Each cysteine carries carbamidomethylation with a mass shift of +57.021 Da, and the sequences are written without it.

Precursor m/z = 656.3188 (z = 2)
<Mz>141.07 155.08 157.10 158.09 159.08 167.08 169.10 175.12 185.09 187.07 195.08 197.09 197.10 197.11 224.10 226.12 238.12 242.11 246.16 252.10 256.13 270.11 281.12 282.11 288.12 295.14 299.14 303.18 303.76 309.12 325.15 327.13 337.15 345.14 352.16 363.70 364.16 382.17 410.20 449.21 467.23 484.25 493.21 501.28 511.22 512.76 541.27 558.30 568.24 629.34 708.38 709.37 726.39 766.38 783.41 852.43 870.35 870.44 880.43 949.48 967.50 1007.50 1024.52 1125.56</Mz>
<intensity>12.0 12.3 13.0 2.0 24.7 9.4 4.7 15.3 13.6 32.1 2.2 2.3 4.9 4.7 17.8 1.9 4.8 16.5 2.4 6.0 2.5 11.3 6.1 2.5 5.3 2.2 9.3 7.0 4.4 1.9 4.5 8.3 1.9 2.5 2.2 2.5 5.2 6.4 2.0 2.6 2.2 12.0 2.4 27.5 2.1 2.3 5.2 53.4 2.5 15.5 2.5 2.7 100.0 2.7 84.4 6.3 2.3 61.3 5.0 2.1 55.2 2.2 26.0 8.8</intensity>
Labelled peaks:
175.12 → y1
246.16 → y2
303.18 → y3
501.28 → y5
558.30 → y6
629.34 → y7
726.39 → y8
363.70 → y8^2
783.41 → y9
870.44 → y10
967.50 → y11
484.25 → y11^2
1024.52 → y12
512.76 → y12^2
1125.56 → y13
187.07 → b2
288.12 → b3
345.14 → b4
158.09 → y1-17
541.27 → y6-17
708.38 → y8-18
709.37 → y8-17
766.38 → y9-17
852.43 → y10-18
949.48 → y11-18
1007.50 → y12-17
270.11 → b3-18
327.13 → b4-18
511.22 → b6-18
568.24 → b7-18
159.08 → a2
155.08 → int GP
157.10 → int PS-28
167.08 → int PS-18
169.10 → int PA
185.09 → int PS
224.10 → int GPS-18
226.12 → int GPA
238.12 → int TGP-18
242.11 → int GPS
256.13 → int TGP
299.14 → int GPSG
410.20 → int PSGPA
467.23 → int PSGPAG
Matches:
1. GETGPSGPAGPTGAR (confidence 0.99)
Chemical formula: C53H86N18O21; Error: +1.2 ppm; Explained intensity: 90%; Protein: Collagen type I alpha 1 chain (COL1A1, A0A9L0RB71); Location: 773-787; Precursor neutral mass: 1310.623 Da; Residues whose order the peaks leave open: G1-E2, P11-T12

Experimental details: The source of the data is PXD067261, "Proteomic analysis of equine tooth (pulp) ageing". The origin of the sample is Equus caballus. Sample details: material: dental pulp of cheek tooth; extract: guanidine hydrochloride extract. The peptides result from digestion with trypsin. The data come from Q Exactive HF.